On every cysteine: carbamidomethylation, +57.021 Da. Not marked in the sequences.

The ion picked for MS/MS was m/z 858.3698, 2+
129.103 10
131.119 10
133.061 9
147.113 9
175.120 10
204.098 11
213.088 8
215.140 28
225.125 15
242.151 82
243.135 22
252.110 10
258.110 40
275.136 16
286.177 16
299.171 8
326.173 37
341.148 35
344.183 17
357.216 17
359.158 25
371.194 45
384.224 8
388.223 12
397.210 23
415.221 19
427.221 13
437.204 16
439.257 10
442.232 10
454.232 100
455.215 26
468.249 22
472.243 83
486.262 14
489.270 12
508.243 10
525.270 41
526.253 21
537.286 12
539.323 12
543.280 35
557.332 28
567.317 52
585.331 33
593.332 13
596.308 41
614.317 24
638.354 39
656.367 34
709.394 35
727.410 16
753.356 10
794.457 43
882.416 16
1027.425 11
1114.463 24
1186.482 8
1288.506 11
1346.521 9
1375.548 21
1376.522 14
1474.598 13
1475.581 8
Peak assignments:
y1 +K	147.113
y8	882.416
y11 +GSC	1186.482
y12 +C	1346.521
y14 +GA	1474.598
b2 +LQ	242.151
b3 +G	299.171
y1-18	129.103
b2-17	225.125
Putative IDs:
1. LQGACGSCPSSTMTMK	90%
Intensity explained: 12%
Neutral mass: 1714.725 Da

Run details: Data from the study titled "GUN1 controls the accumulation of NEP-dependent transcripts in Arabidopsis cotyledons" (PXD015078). The sample was prepared from Arabidopsis thaliana. Soluble proteins from ground 6 DAS seedlings in HEPES buffer, short SDS-PAGE, in-gel trypsin digestion; nanoLC on a 40 cm C18 column, 60 min gradient, Q Exactive HF DDA (top 30). Conditions of this sample: strain: Col-0; genotype: wild type; material: seedlings (cotyledons); treatment: lincomycin; time: 6 days after sowing; extract: soluble protein fraction. Peptides were generated by digestion with trypsin.